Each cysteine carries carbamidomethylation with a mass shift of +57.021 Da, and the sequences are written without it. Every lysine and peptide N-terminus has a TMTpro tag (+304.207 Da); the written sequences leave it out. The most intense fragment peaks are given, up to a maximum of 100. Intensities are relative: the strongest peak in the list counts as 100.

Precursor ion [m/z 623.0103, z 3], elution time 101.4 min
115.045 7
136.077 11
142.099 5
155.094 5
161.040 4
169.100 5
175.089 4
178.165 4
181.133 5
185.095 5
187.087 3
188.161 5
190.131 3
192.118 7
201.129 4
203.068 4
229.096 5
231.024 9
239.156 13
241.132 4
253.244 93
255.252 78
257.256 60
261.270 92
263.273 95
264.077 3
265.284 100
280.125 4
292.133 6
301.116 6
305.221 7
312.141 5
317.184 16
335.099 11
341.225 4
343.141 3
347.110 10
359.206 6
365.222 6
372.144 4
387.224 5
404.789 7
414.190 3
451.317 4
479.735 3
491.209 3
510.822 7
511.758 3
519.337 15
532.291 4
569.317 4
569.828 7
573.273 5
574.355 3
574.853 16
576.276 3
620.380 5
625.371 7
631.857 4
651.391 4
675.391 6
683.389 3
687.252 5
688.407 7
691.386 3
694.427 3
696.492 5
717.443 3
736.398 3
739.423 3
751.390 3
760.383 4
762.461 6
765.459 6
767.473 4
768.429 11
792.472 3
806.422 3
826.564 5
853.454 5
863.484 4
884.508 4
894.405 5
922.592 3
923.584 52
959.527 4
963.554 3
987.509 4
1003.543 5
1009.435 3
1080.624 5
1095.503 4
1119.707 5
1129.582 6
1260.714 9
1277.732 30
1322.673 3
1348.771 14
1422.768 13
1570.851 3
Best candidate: KADPQEAINCL, probability 0.65
Fragment annotation: b3 923.584, b6 1277.732, b5(2+) 574.853, b7 1348.771, b6-NH3 1260.714, b4(2+) 510.822, y2 292.133, y5-NH3 573.273

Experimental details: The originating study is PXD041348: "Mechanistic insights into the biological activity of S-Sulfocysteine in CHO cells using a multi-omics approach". The biological source of the sample is Cricetulus griseus. Experimental condition: run type: fraction series; strain: CHO-K1 GS; material: cells; extract: tryptic peptides, high pH reversed-phase fraction; fraction: fraction 2. Digest: trypsin. The experiment used timsTOF Pro as its mass spectrometer.